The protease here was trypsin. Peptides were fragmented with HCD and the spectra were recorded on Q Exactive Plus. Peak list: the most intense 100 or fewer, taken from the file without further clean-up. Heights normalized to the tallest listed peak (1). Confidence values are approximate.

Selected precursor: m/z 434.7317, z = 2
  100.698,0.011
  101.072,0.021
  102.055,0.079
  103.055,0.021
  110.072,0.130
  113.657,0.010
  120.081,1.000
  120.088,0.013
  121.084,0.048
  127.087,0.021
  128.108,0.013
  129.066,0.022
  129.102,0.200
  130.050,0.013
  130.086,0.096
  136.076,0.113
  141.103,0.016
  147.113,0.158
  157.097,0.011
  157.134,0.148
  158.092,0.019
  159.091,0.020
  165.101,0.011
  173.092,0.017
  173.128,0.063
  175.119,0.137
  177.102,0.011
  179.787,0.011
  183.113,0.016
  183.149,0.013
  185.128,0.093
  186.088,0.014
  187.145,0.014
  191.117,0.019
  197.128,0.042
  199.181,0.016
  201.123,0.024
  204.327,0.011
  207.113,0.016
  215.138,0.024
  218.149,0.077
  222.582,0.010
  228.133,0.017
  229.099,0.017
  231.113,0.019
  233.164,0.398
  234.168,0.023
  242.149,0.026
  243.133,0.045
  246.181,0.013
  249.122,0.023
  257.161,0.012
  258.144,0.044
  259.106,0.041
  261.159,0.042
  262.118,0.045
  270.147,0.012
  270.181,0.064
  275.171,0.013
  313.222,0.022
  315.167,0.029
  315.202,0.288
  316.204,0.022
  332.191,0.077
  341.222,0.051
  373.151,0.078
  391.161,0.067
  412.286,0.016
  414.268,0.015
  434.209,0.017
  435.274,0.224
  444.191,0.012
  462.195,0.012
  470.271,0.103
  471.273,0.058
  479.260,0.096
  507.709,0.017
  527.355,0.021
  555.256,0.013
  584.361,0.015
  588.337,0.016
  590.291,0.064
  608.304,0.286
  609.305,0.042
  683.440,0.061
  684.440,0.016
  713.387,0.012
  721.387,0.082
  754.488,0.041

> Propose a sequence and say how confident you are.
FIEFNAK - 99%

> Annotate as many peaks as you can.
147.113 y1, 218.149 y2, 332.191 y3, 479.260 y4, 608.304 y5, 721.387 y6, 261.159 b2, 129.102 y1-H2O, 130.086 y1-NH3, 201.123 y2-NH3, 315.167 y3-NH3, 590.291 y5-H2O, 233.164 a2, 158.092 internal-NA-CO, 186.088 internal-NA, 215.138 internal-IE-CO, 243.133 internal-IE, 262.118 internal-FN, 373.151 internal-EFN-H2O, 391.161 internal-EFN, 462.195 internal-EFNA, 102.055 Imm-E, 120.081 Imm-F, 121.084 Imm-F 13C, 234.168 a2 13C, 609.305 y5 13C